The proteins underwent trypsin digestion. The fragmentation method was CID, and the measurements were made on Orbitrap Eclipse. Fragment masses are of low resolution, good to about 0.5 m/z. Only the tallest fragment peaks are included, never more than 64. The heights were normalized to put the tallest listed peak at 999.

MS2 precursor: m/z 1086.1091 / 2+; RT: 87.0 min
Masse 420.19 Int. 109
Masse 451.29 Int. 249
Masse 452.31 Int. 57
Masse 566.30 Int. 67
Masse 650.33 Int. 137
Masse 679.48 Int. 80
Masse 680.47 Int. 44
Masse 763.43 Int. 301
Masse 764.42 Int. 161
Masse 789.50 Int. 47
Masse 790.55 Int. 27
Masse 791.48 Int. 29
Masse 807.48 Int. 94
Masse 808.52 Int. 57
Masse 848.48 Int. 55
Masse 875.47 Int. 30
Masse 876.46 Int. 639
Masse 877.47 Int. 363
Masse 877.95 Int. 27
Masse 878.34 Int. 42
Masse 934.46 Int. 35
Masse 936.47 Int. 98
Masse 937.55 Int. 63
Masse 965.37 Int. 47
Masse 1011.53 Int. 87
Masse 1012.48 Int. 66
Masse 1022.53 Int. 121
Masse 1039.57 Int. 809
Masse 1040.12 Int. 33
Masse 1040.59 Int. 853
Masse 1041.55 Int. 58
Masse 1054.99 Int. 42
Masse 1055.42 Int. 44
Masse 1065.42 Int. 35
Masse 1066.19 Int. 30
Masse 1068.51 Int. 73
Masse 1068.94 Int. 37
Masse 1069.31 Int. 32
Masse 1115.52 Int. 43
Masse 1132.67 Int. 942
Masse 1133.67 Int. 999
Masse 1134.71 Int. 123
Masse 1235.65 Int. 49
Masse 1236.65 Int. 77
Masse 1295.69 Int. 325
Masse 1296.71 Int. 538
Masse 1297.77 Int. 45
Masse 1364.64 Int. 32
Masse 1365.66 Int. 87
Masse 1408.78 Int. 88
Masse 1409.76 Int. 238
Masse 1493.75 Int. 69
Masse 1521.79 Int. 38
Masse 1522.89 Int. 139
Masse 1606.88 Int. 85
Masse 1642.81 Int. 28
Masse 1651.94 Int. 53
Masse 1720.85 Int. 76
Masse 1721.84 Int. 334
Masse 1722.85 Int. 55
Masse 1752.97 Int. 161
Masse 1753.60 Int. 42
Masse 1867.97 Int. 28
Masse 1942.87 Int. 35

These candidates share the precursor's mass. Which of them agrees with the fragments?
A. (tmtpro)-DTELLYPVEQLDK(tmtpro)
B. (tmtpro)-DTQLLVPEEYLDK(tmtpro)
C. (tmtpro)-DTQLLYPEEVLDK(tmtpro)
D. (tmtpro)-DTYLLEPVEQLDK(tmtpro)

A

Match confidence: almost certain
Fragment assignments: 420.19 (b1) | 451.29 (y1) | 452.31 (y1 13C) | 566.30 (y2) | 650.33 (b3) | 679.48 (y3) | 680.47 (y3 13C) | 763.43 (b4) | 764.42 (b4 13C) | 789.50 (y4-H2O) | 790.55 (y4-H2O 13C) | 807.48 (y4) | 808.52 (y4 13C) | 848.48 (a5) | 876.46 (b5) | 877.47 (b5 13C) | 936.47 (y5) | 937.55 (y5 13C) | 1011.53 (a6) | 1022.53 (b6-NH3) | 1039.57 (b6) | 1115.52 (y7-NH3) | 1132.67 (y7) | 1235.65 (b8) | 1295.69 (y8) | 1364.64 (b9) | 1408.78 (y9) | 1521.79 (y10) | 1720.85 (b12)